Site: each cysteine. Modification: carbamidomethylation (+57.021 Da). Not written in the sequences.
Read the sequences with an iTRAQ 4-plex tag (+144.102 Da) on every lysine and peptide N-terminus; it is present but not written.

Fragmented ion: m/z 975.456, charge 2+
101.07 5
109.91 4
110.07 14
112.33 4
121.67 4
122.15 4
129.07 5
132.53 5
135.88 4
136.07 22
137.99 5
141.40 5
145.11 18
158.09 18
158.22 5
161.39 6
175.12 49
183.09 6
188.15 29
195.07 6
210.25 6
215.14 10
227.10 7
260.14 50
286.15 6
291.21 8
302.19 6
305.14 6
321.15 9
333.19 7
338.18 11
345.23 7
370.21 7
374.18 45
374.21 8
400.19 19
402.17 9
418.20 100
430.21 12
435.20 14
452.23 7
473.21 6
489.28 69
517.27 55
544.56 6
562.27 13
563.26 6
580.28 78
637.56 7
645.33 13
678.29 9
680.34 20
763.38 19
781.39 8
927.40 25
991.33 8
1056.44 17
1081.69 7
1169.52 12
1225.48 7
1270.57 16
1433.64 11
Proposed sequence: DTGVYTIEMTDQNYR
How sure: 0.99
Modifications: only the fixed ones
Calculated mass: 1948.8958 Da
Measured neutral mass: 1948.897 Da
Residues the ladder does not order: T2-G3, M9-D11
Peak assignments:
101.07  imm. Q
136.07  imm. Y
145.11  whole tag
158.09  y1-17
175.12  y1
215.14  int TI
260.14  b1
321.15  y2-17
333.19  a2
338.18  y2
400.19  b3-18
418.20  b3
435.20  y3-17
452.23  y3
489.28  a4
517.27  b4
562.27  y4-18
580.28  y4
678.29  y5-17
680.34  b5
763.38  b6-18
781.39  b6
927.40  y7
1056.44  y8
1169.52  y9
1270.57  y10
1433.64  y11

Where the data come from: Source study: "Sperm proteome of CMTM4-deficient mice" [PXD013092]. The sample material stems from Mus musculus. The sample: material: sperm; itraq mix: Cmtm4 knockout and wild type. Proteins were proteolysed with trypsin. Data acquired on Q Exactive.